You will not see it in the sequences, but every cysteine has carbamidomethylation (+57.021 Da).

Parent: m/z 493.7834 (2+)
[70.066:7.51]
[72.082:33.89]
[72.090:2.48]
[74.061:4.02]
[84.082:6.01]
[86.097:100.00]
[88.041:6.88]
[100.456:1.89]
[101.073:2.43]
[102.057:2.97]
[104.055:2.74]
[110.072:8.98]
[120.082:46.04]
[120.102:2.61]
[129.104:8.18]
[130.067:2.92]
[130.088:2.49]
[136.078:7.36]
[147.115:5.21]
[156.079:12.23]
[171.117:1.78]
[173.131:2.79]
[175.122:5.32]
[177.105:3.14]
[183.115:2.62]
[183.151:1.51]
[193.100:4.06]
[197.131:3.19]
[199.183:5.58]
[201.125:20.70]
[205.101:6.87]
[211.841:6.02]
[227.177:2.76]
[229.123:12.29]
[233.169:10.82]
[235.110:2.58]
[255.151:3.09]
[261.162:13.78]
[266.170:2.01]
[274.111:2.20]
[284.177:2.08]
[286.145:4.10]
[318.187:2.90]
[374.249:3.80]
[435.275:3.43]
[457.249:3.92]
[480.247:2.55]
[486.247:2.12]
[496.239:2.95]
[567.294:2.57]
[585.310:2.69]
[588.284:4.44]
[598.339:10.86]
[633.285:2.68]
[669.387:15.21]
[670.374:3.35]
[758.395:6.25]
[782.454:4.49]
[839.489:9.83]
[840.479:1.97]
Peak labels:
y1 175.122
y3 435.275
y4 598.339
y5 669.387
y6 782.454
y7 839.489
b2 205.101
b3 318.187
a2 177.105
int LF-CO 233.169
int AY 235.110
int LF 261.162
imm(L/I) 86.097
imm(F) 120.082
imm(Y) 136.078
Leading candidate: FGLAYLFR (prob. 80%); alternatively none of these (prob. 20%)

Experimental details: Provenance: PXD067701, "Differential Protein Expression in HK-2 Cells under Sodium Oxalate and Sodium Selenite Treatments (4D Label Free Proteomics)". Sample origin: Homo sapiens. The sample: strain: HK-2; material: cells. Protease for the digest: trypsin. Fragmentation: HCD; instrument: Q Exactive.